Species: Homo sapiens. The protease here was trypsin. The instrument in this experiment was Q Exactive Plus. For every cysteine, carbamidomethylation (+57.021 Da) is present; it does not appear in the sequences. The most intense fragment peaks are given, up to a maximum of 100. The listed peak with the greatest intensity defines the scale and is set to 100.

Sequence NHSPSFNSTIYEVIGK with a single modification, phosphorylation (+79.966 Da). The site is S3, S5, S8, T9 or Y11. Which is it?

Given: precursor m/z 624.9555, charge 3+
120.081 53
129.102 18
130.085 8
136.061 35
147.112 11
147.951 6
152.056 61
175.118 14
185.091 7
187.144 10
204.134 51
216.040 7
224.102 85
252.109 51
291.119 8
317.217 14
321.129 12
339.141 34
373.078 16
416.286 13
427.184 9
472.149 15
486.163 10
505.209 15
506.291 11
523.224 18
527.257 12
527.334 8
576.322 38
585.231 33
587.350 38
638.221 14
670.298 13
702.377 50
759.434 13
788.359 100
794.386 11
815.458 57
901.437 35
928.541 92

Checked against y6 at 788.359 and y7 at 901.437: Y11 fits, no fit for T9. The ion evidence from y6 at 788.359 and y7 at 901.437 matches a modified Y11 and not a modification on S8. With the modification on Y11 there is a fit to b5 at 523.224, y6 at 788.359 and y7 at 901.437; with it on S5 there is not. The modified site is Y11, giving NHSPSFNSTIY[Phospho]EVIGK.

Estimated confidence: 99%
Peaks accounted for: F immonium at 120.081, y1-18 at 129.102, y1-17 at 130.085, y1 at 147.112, y2 at 204.134, Y(ph) immonium at 216.040, b2 at 252.109, y3 at 317.217, b3-18 at 321.129, b3 at 339.141, y4 at 416.286, b8-18(2+) at 427.184, int(Y[Phospho]EV) at 472.149, int(IY[Phospho]E) at 486.163, b5-18 at 505.209, b5 at 523.224, int(IY[Phospho]EV) at 585.231, b6 at 670.298, y6 at 788.359, y7 at 901.437